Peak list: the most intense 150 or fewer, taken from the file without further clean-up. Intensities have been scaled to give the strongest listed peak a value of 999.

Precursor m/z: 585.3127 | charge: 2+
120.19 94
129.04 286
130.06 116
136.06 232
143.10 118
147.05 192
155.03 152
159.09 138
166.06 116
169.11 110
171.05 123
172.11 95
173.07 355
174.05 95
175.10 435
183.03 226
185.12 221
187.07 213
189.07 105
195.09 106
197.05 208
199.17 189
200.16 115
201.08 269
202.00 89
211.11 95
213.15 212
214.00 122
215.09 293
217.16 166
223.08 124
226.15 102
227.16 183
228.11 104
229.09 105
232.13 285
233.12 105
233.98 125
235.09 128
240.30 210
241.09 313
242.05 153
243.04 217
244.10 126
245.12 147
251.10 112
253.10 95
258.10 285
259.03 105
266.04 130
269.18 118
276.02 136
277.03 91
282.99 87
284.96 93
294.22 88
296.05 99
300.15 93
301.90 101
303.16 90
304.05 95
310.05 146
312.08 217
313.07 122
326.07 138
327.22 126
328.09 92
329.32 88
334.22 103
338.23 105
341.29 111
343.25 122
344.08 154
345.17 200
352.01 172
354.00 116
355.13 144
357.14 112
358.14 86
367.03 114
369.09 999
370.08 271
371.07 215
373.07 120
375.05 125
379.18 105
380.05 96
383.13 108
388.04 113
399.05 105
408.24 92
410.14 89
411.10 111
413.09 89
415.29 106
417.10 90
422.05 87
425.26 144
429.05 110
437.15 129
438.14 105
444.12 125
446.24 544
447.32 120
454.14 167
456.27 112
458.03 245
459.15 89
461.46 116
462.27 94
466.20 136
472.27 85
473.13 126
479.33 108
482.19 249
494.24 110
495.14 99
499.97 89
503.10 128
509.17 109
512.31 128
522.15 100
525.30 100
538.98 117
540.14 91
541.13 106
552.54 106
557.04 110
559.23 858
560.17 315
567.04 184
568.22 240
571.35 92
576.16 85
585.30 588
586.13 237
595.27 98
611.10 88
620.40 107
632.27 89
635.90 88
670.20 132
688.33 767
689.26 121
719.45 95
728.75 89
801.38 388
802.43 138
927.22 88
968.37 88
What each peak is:
m/z 175.10: y1
m/z 232.13: y2
m/z 345.17: y3
m/z 446.24: y4
m/z 559.23: y5
m/z 688.33: y6
m/z 801.38: y7
m/z 241.09: b2
m/z 369.09: b3
m/z 482.19: b4
m/z 223.08: b2-18
m/z 370.08: b3 13C
m/z 447.32: y4 13C
m/z 560.17: y5 13C
m/z 689.26: y6 13C
m/z 802.43: y7 13C
Shortlist:
- (-17.03)-QEQLELTLGR (confidence 0.99)
Elemental formula: C50H84N14O18
Calculated mass: 1168.6088 Da
Backbone bonds with an ion: 8 of 9
From protein: Microtubule-actin cross-linking factor 1 (Macf1, D3ZHV2)
Protein positions: 3158-3167
Species: Rattus norvegicus
Observed mass: 1168.611 Da
Order not fixed by the main ion series: Q1-E2

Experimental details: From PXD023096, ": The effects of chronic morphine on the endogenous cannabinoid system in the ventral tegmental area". The sample was sourced from Rattus norvegicus. Experimental condition: strain: Sprague Dawley; material: ventral tegmental area tissue; extract: RIPA lysate, SDS-PAGE in-gel trypsin digest. Acquired on Orbitrap Fusion Lumos. The fragment scans are low resolution (about ±0.5 m/z).